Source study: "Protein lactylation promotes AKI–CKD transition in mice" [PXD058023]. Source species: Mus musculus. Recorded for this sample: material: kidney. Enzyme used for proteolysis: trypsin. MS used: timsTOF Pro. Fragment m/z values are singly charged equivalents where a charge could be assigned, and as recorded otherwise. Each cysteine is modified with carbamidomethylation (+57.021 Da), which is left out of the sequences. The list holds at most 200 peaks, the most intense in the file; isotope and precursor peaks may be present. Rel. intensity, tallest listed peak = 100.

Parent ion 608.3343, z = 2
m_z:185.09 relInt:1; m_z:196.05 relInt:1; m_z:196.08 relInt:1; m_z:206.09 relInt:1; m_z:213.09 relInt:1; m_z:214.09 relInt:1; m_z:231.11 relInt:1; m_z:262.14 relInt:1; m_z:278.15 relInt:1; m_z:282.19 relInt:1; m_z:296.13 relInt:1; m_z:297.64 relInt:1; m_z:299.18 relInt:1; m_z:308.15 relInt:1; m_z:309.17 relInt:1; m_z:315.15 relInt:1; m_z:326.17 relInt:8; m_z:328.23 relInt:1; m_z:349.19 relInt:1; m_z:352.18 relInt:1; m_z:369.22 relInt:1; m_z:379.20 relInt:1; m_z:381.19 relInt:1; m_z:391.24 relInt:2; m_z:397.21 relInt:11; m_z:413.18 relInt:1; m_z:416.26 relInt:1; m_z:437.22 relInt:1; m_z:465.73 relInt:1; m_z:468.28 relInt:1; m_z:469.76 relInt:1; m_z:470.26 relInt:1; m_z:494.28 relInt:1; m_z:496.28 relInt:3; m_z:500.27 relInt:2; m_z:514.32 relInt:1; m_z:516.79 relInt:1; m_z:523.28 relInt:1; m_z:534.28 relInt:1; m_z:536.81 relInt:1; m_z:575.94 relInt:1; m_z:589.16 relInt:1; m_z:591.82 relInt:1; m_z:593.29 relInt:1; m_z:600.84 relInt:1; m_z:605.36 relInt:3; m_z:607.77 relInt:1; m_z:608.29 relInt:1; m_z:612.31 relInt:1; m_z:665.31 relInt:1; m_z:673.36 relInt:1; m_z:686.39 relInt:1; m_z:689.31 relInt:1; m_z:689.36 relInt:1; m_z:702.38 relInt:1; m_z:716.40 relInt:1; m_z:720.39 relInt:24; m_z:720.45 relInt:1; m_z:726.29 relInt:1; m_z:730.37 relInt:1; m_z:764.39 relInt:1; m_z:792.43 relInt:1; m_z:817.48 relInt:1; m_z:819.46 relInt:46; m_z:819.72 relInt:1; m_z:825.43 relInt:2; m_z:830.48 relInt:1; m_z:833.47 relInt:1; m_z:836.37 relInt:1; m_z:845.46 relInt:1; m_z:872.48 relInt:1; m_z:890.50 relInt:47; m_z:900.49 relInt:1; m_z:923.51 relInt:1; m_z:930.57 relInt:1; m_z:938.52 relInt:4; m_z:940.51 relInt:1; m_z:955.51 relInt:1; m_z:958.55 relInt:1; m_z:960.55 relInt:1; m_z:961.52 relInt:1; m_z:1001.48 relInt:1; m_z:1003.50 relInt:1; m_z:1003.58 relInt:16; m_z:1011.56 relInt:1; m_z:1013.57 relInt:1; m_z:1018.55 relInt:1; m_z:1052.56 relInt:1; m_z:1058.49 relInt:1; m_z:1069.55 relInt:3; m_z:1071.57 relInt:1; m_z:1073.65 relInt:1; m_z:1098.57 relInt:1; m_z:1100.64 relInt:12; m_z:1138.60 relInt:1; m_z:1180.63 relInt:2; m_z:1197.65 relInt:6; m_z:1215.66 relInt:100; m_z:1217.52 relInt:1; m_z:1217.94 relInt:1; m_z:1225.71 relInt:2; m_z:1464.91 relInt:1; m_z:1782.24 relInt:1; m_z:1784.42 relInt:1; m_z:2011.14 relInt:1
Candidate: DPLAVDK[+86.0368]IMK
Reliability: 90%
Elemental formula: C54H94N12O17S | Monoisotopic mass: 1214.6581 Da | Precursor mass error: -3.3 ppm | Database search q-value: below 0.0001 | Protein match: Protein S100-A10 (S100a10, P08207) | Order not fixed by the main ion series: none
Fragment matches: 1215.66: precursor+ | 890.50: y7+ | 819.46: y6+ | 720.39: y5+ | 1003.58: y8+ | 1100.64: y9+ | 397.21: b4+ | 326.17: b3+ | 938.52: b8+ | 1069.55: b9+ | 496.28: b5+ | 605.36: y4+ | 391.24: y3+ | 825.43: b7+ | 500.27: internal AVDK[+86.0368] | 468.28: a5+ | 278.15: y2+ | 470.26: b8++ M+1 | 469.76: b8++ | 702.38: y5-H2O+ | 379.20: b4-H2O+ | 213.09: b2+ | 352.18: y5-NH3++ | 593.29: b6-H2O+ | 872.48: y7-H2O+ | 185.09: a2+